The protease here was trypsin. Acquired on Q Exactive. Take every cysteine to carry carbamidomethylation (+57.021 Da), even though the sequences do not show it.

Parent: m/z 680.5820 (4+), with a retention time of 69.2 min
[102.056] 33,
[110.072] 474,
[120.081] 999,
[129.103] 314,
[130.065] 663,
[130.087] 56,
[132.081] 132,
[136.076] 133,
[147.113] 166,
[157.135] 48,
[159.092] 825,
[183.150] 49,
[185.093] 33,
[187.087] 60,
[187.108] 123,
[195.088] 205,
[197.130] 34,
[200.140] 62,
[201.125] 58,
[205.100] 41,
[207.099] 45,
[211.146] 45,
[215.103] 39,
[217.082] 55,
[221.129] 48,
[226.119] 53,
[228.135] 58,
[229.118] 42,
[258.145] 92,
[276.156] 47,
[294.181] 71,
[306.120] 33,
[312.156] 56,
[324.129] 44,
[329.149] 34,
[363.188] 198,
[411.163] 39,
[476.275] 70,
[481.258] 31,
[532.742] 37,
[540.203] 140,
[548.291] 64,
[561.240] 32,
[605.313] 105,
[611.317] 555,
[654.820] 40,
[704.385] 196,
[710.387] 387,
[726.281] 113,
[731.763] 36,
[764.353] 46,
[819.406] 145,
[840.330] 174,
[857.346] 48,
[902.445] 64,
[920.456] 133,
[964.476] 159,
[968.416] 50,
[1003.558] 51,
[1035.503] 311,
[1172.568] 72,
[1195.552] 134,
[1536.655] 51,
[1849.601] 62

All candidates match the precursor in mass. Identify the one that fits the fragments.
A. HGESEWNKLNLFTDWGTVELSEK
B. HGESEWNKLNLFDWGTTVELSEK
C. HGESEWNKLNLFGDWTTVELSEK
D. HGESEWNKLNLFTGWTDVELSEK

Chosen: D (HGESEWNKLNLFTGWTDVELSEK). Matched b and y ions: 15 for A, 15 for B, 15 for C and 17 for D.

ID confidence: 0.99
Fragment matches: 102.06 imm(E), 110.07 imm(H), 120.08 imm(F), 129.10 y1-18, 130.09 y1-17, 147.11 y1, 159.09 imm(W), 187.11 int DV-28, 195.09 b2, 200.14 int LN-28, 201.13 int LS, 215.10 int DV, 217.08 int ES, 228.14 int LN, 229.12 int VE, 258.15 y2-18, 276.16 y2, 306.12 b3-18, 324.13 b3, 363.19 y3, 411.16 b4, 476.28 y4, 532.74 b9-17^2, 540.20 b5, 605.31 y5, 654.82 b11^2, 704.39 y6, 726.28 b6, 819.41 y7, 840.33 b7, 902.45 y8-18, 920.46 y8, 968.42 b8, 1195.55 b10